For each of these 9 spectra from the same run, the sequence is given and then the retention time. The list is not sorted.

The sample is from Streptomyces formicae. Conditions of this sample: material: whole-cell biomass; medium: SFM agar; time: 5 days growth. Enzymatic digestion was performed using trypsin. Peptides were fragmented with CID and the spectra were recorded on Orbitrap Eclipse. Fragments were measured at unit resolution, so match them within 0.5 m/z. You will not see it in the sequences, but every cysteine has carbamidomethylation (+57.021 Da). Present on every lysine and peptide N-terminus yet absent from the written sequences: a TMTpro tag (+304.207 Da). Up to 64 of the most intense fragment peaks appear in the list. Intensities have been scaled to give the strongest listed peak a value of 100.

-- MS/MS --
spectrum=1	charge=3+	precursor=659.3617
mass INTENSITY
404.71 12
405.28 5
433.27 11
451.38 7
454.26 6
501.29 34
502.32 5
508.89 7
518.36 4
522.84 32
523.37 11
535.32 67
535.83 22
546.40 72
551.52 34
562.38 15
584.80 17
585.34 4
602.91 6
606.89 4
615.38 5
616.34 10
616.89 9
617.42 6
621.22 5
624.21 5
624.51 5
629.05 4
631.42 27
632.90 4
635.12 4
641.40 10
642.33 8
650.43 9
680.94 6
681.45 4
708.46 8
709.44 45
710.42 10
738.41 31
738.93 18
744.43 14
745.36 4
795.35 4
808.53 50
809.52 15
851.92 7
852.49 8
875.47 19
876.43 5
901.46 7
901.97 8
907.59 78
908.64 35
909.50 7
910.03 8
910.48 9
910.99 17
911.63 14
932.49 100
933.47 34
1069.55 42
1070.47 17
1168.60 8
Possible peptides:
1. ASVFVVHGMQDLNVR | almost certain
Matched peaks: y4 (501.29); y4 iso1 (502.32); b7++ (522.84); y9++ (535.32); b8++ (551.52); b3 (562.38); y10++ (584.80); y5 (616.34); b9++ (616.89); b10++ (680.94); b4 (709.44); b4 iso1 (710.42); b11++ (738.41); y6 (744.43); y6 iso1 (745.36); b5 (808.53); b5 iso1 (809.52); b13++ (851.92); y7 (875.47); y7 iso1 (876.43); b14++ (901.46); b6 (907.59); b6 iso1 (908.64); y8 (932.49); y8 iso1 (933.47); y9 (1069.55); y9 iso1 (1070.47); y10 (1168.60)
tR = 77.6 min

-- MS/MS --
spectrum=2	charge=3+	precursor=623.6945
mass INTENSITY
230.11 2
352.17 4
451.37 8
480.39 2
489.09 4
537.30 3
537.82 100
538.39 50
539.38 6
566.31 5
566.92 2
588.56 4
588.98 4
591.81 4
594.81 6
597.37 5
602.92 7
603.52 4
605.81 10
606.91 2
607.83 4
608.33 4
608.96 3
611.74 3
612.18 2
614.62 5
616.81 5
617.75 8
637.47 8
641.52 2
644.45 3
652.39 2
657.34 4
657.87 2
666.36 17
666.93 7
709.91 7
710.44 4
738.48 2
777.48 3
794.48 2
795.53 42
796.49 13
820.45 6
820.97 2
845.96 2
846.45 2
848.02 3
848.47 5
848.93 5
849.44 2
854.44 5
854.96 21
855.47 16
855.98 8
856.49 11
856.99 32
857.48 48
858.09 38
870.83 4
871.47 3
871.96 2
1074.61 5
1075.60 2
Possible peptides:
1. RIEQGADGTVSK | almost certain
Matched peaks: y1 (451.37); b6++ (480.39); b7++ (537.82); y2 (538.39); y2 iso1 (539.38); b8++ (566.31); prec-H2O+++ (617.75); y3 (637.47); b10++ (666.36); b11++ (709.91); y4 (738.48); y5-H2O (777.48); y5 (795.53); y5 iso1 (796.49); b7 (1074.61); b7 iso1 (1075.60)
tR = 45.7 min

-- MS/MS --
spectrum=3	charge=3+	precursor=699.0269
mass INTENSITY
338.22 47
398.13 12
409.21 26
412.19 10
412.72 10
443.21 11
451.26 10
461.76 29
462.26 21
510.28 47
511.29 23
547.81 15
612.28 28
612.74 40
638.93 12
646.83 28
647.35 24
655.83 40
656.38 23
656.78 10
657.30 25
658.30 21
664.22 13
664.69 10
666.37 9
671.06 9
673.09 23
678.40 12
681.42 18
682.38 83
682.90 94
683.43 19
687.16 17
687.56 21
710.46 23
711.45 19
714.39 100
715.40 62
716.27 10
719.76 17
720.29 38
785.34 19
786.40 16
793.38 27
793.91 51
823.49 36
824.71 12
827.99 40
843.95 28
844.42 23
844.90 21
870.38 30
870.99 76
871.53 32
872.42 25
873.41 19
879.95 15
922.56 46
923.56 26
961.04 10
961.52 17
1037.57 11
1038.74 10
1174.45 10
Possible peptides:
1. YEILVDGESAGFTAYR | almost certain
Matched peaks: y2 (338.22); y3 (409.21); y4 (510.28); b8++ (612.74); b9-H2O++ (646.83); b9++ (655.83); y5 (657.30); a3 (682.38); b3 (710.46); y6 (714.39); b11++ (720.29); y7 (785.34); b12++ (793.91); b4 (823.49); b13++ (843.95); b14++ (879.95); b5 (922.56); b5 iso1 (923.56); b15++ (961.04); b6 (1037.57)
tR = 84.3 min

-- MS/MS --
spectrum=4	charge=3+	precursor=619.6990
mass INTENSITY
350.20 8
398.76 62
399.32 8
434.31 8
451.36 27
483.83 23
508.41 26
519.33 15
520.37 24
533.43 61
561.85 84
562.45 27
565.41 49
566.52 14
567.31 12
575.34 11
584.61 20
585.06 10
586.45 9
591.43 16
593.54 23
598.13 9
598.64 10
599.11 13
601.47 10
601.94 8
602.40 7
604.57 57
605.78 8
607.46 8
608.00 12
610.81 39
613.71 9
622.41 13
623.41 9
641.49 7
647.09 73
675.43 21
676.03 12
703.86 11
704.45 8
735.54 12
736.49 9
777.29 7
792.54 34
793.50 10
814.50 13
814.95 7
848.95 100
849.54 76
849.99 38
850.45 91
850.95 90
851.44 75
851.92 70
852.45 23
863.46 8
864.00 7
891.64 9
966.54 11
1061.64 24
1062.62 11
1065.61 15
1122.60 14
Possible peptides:
1. GRYDAVVGLGGGK | almost certain
Matched peaks: b4++ (398.76); y1-NH3 or b5++ (434.31); y1 (451.36); b6++ (483.83); y2 (508.41); b7++ (533.43); b8++ (561.85); y3 (565.41); y3 iso1 (566.52); prec-H2O+++ (613.71); y4 (622.41); b10++ (647.09); b11++ (675.43); b12++ (703.86); y5 (735.54); y6 (792.54); y6 iso1 (793.50); b5-NH3 (850.45); y7 (891.64); b6 (966.54); y9 (1061.64); y9 iso1 (1062.62); b7 (1065.61); b8 (1122.60)
tR = 61.5 min

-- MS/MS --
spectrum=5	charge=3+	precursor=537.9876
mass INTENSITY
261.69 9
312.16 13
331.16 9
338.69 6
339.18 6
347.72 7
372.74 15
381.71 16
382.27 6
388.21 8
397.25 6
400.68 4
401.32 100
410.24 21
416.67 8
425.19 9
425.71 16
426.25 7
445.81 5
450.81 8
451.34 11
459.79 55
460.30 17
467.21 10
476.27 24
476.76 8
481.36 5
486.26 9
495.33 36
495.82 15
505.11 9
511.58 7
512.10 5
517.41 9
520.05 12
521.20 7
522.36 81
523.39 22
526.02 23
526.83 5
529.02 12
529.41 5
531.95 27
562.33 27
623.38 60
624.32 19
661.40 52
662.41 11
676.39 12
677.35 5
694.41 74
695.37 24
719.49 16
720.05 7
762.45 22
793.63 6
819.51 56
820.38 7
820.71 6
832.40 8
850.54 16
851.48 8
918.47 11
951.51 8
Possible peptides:
1. SGLVTGVATPLHR | almost certain
Matched peaks: y4++ (261.69); y2 (312.16); y6-H2O++ (338.69); y6++ (347.72); y7++ (397.25); b6-H2O++ (401.32); b6++ (410.24); y3 (425.19); y8++ (425.71); b7-H2O++ (450.81); b7++ (459.79); y9++ (476.27); b8-H2O++ (486.26); b8++ (495.33); y4 (522.36); y4 iso1 (523.39); y10++ (526.02); prec-H2O+++ (531.95); b3 (562.33); y5 (623.38); y5 iso1 (624.32); b4 (661.40); b4 iso1 (662.41); y6-H2O (676.39); y6 (694.41); y6 iso1 (695.37); b12++ (719.49); b5 (762.45); b6 (819.51); b6 iso1 (820.38); y8 (850.54); y8 iso1 (851.48); b7 (918.47); y9 (951.51)
tR = 61.7 min

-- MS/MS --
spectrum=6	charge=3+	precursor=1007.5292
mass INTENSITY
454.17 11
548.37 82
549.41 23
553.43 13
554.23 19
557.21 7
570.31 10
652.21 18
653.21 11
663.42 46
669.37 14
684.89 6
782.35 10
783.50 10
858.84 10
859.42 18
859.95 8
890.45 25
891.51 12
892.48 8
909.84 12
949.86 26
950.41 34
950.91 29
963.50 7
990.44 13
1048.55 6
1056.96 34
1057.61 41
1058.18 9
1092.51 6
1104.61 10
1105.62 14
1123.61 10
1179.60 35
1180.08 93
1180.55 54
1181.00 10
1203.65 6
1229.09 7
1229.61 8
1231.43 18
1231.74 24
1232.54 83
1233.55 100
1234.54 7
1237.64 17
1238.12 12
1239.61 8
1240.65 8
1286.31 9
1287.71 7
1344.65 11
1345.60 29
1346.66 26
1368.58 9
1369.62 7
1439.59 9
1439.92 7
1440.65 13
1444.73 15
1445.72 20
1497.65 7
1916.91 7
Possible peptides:
1. NSGLSEAEFEAGGYTVTLNIDPK | almost certain
Matched peaks: y2 (548.37); y2 iso1 (549.41); y3 (663.42); b10++ (684.89); b14++ (858.84); y5 (890.45); b15++ (909.84); b16-H2O++ (949.86); b7 (963.50); b18-H2O++ (1056.96); b8 (1092.51); y7 (1104.61); b20++ (1180.08); y8 (1203.65); y20++ (1229.61); b9 (1239.61); y9-NH3 (1287.71); b10 (1368.58); b10 iso1 (1369.62); b11 (1439.59); b16 (1916.91)
tR = 88.6 min

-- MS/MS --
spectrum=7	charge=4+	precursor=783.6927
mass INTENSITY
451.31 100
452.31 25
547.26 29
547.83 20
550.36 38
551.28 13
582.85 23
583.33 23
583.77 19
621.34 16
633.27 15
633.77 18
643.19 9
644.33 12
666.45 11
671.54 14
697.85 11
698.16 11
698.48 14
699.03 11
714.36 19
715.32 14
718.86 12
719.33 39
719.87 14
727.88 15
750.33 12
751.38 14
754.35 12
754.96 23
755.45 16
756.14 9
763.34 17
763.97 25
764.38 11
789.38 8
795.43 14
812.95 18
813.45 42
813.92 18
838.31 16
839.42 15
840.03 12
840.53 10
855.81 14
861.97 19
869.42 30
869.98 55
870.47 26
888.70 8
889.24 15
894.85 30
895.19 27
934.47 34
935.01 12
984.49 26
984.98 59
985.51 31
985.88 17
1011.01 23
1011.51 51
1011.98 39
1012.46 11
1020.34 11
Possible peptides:
1. TLFPTEFNSIAVIETAPFVEAVK | almost certain
Matched peaks: y1 (451.31); y1 iso1 (452.31); y2 (550.36); y2 iso1 (551.28); y3 (621.34); b3 (666.45); y4 (750.33); y11++ or b11-H2O++ (754.35); b4 or b11++ (763.34); b12++ (812.95); b13++ (869.98); b14++ (934.47); b15++ (984.98); b16++ (1020.34)
tR = 110.3 min

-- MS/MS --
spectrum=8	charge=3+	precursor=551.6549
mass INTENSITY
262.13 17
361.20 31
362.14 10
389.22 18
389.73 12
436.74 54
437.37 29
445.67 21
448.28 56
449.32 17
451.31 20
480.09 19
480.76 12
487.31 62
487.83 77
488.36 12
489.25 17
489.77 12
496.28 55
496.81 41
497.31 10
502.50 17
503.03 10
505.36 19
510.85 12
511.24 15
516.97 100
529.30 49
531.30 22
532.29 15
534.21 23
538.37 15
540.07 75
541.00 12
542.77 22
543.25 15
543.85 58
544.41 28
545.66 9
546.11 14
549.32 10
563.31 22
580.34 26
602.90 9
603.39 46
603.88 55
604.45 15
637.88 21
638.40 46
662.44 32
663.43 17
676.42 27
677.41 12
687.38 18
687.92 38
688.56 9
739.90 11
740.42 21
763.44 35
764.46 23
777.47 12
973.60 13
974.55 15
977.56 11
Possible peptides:
1. SNGITLTITSVSR | almost certain
Matched peaks: y2 (262.13); y3 (361.20); y3 iso1 (362.14); b6-H2O++ (436.74); y4 (448.28); y4 iso1 (449.32); b7-H2O++ (487.31); y9++ (489.77); b7++ (496.28); y5-H2O (531.30); b8-H2O++ (543.85); y5 (549.32); b3 (563.31); b9++ (603.39); y6 (662.44); y6 iso1 (663.43); b4 (676.42); b4 iso1 (677.41); b12++ (740.42); y7 (763.44); b5 (777.47); b7-H2O (973.60); y9 (977.56)
tR = 72.4 min

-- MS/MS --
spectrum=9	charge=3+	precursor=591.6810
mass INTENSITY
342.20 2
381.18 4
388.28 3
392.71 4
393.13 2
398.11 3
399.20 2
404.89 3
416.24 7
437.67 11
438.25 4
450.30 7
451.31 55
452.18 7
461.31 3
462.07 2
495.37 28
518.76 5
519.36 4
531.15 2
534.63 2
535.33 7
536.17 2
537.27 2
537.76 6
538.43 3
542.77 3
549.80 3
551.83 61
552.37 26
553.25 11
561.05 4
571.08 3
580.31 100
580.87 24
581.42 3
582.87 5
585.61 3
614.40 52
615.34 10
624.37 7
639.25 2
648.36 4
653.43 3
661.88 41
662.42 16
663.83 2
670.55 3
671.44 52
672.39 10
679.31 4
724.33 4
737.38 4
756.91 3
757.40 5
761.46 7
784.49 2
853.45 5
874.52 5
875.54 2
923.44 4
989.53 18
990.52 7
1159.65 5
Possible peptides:
1. DEVLLDIGYK | almost certain
Matched peaks: b5++ (437.67); y5++ (450.30); y1 (451.31); y1 iso1 (452.18); b6++ (495.37); b7++ (551.83); b8++ (580.31); y2 (614.40); y2 iso1 (615.34); b3 (648.36); b9++ (661.88); y3 (671.44); y3 iso1 (672.39); b4 (761.46); y4 (784.49); b5 (874.52); b5 iso1 (875.54); b6 (989.53); b6 iso1 (990.52); b8 (1159.65)
tR = 87.1 min